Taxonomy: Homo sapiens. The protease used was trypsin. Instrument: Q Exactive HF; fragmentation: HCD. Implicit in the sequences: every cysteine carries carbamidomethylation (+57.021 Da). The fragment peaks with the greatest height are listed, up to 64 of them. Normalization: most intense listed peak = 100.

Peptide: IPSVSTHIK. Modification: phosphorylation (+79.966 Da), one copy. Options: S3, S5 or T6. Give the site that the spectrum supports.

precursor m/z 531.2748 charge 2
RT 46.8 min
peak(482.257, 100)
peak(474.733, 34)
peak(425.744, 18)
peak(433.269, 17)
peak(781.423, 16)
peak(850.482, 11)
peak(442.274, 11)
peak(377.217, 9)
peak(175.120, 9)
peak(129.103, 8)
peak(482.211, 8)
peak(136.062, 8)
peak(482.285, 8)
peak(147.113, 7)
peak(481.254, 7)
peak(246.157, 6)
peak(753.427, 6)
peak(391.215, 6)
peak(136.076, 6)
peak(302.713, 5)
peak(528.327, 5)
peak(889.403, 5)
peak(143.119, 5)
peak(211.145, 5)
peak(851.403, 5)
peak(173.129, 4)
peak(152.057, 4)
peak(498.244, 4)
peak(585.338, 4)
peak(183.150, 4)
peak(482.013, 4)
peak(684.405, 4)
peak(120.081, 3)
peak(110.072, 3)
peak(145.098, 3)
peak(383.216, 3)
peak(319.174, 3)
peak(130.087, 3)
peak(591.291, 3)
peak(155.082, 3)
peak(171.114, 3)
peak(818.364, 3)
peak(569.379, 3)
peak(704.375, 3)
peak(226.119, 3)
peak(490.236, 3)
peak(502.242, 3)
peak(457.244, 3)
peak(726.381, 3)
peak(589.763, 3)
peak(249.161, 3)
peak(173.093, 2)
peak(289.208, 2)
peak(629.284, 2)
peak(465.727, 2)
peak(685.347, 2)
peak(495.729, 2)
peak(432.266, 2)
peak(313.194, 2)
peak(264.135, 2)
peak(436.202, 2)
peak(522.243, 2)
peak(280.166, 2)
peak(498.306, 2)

Placement on S3 fits y_5 at 585.338 and y_6 at 684.405; placement on S5 does not. Compatible with y_4 at 498.306, y_5 at 585.338 and y_6 at 684.405: S3. Not compatible: T6. The peptide is IPS(ph)VSTHIK; the site is S3.

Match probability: 99%
Fragment annotation: 147.113 y_1 +K, 498.306 y_4 +THI, 585.338 y_5 +S, 684.405 y_6 +V, 851.403 y_7 +S(ph), 474.733 y_8²⁺ +P, 211.145 b_2 +IP, 129.103 y_1-H2O, 130.087 y_1-NH3, 753.427 y_7-H3PO4, 377.217 y_7-H3PO4²⁺, 850.482 y_8-H3PO4, 425.744 y_8-H3PO4²⁺, 465.727 y_8-H2O²⁺, 280.166 b_3-H3PO4, 704.375 b_7-H3PO4, 183.150 a_2, 482.285 prec-H3PO4²⁺, 110.072 H immonium